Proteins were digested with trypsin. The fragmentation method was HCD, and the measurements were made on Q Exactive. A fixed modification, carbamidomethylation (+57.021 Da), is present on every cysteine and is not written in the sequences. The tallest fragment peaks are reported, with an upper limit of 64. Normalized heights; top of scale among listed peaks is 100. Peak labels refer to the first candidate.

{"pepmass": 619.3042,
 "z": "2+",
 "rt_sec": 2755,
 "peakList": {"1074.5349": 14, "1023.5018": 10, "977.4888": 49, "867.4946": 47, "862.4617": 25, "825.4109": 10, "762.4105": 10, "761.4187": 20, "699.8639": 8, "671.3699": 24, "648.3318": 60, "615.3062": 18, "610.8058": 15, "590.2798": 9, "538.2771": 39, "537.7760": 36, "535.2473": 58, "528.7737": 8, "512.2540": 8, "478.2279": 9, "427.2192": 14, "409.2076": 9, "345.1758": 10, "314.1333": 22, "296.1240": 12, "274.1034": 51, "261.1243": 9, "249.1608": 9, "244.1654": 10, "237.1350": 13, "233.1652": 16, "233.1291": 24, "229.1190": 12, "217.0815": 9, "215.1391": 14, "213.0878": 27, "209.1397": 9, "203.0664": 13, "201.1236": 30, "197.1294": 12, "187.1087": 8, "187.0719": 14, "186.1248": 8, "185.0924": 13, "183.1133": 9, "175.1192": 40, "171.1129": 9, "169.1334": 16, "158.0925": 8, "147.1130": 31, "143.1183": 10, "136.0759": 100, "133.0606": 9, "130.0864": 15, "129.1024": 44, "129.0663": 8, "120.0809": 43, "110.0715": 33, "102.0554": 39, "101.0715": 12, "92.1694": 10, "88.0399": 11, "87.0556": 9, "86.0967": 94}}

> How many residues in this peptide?
Residues: 11.

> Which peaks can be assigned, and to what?
y1 +R at 175.1192, y4 +SSE at 478.2279, y5 +G at 535.2473, y6 +L at 648.3318, y7 +L at 761.4187, y8 +T at 862.4617, y9 +D at 977.4888, y10 +P at 1074.5349, y10²⁺ at 537.7760, b2 +YP at 261.1243, b5 +DTL at 590.2798, y1-NH3 at 158.0925, y10-H2O²⁺ at 528.7737, a2 at 233.1291, internal LG-CO at 143.1183, internal LG at 171.1129, internal PD-CO at 185.0924, internal TL-H2O at 197.1294, internal PD at 213.0878, internal TL at 215.1391, internal DT at 217.0815, internal PDT-H2O at 296.1240, internal PDT at 314.1333, internal LGSS at 345.1758, internal PDTL at 427.2192, imm L/I at 86.0967, imm D at 88.0399, imm E at 102.0554, imm Y at 136.0759, y10²⁺ isotope at 538.2771

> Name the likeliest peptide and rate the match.
YPDTLLGSSER, near certain

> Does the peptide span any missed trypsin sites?
Zero.

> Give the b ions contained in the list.
b2 and b5.